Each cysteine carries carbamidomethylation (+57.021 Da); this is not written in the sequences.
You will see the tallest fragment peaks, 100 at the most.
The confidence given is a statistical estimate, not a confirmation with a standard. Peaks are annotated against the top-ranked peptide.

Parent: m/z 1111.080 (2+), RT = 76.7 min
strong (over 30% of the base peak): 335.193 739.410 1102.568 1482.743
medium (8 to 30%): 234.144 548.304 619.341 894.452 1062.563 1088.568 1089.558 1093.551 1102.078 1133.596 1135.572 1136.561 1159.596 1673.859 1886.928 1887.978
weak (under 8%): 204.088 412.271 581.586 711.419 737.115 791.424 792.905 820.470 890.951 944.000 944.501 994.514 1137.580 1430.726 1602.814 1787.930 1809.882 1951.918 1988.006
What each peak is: 234.144 is y2; 335.193 is y3; 548.304 is y6; 619.341 is y7; 791.424 is y9; 1088.568 is y12; 1159.596 is y13; 1482.743 is y16; 1809.882 is y19; 412.271 is b4; 739.410 is b7; 1062.563 is b10; 1133.596 is b11; 1430.726 is b14; 1602.814 is b16; 1673.859 is b17; 894.452 is b19^2; 1988.006 is b21; 994.514 is b21^2; 792.905 is b16-H2O^2; 711.419 is a7; 1102.078 is parent-H2O^2; 1102.568 is parent-NH3^2
Putative IDs:
1) IRAAPTEPPEAPEATAAGGVTSK [fairly confident]
Modifications: none
Share of listed intensity explained: 77%
Cleavages seen: 10 of 22
Species: Mus musculus

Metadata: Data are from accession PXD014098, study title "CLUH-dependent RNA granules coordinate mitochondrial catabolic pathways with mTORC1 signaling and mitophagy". The sample was sourced from Mus musculus. Recorded for this sample: material: primary hepatocytes; genotype: liver-specific Cluh knockout. enzyme=trypsin. Acquisition details: instrument Q Exactive, fragmentation HCD.